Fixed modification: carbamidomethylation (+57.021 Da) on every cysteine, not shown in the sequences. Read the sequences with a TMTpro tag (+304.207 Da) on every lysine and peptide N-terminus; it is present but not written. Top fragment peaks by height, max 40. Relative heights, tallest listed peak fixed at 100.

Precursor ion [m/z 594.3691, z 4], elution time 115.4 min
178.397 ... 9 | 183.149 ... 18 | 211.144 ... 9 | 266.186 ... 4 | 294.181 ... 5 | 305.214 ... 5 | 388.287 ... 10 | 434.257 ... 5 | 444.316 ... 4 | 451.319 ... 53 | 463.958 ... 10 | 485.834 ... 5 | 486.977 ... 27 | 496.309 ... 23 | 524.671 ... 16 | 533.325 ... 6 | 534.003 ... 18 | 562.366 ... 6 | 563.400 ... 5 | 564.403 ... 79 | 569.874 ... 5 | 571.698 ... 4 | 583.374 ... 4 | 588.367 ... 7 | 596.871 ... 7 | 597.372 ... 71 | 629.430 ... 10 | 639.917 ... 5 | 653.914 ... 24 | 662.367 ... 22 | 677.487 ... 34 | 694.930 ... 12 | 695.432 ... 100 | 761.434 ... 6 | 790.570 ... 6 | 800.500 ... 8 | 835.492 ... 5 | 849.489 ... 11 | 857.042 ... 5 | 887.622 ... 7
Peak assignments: 183.15 is internal PL-CO, 211.14 is internal PL, 305.21 is whole tag, 434.26 is b1, 444.32 is y5(2+), 451.32 is y1, 485.83 is y6-H3PO4(2+), 533.33 is b2, 564.40 is y2, 569.87 is precursor-H3PO4(4+), 571.70 is y9(3+), 588.37 is b5-H2O(2+), 597.37 is b5(2+), 653.91 is b6(2+), 662.37 is b3, 677.49 is y3, 695.43 is b7-H3PO4(2+), 761.43 is b4, 790.57 is y4, 800.50 is b9-H3PO4(2+), 849.49 is b9(2+), 857.04 is y9(2+), 887.62 is y5
Interpretation: EVEVKLT(+79.97)PLILK
Probability correct: 0.99
Modifications: phosphorylation on T7
Molecular formula: C89[13C]21H192N17[15N]6O30P
Mass error: +0.1 ppm
Matched intensity: 74%
Cleavages seen: 11 of 11
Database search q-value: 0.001
From protein: Delta(14)-sterol reductase LBR (LBR, Q14739)
Position in protein: 112-123
Neutral mass: 2373.447 Da
Order not fixed by the main ion series: none

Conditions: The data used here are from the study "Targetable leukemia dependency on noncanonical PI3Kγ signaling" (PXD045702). The analysed material came from Homo sapiens. The study examines the dependency of acute leukemia cells on noncanonical PI3Kγ signaling, including PAK1 as a substrate, and the effects of the PI3Kγ inhibitor eganelisib. These runs are two injections of one TMTpro-18plex multiplexed phosphopeptide-enriched sample, so the conditions are mixed within each run. Sample details: extract: phosphopeptide enrichment (Fe-NTA). Protease for the digest: trypsin. Fragment spectra were generated by HCD and measured on Orbitrap Fusion Lumos.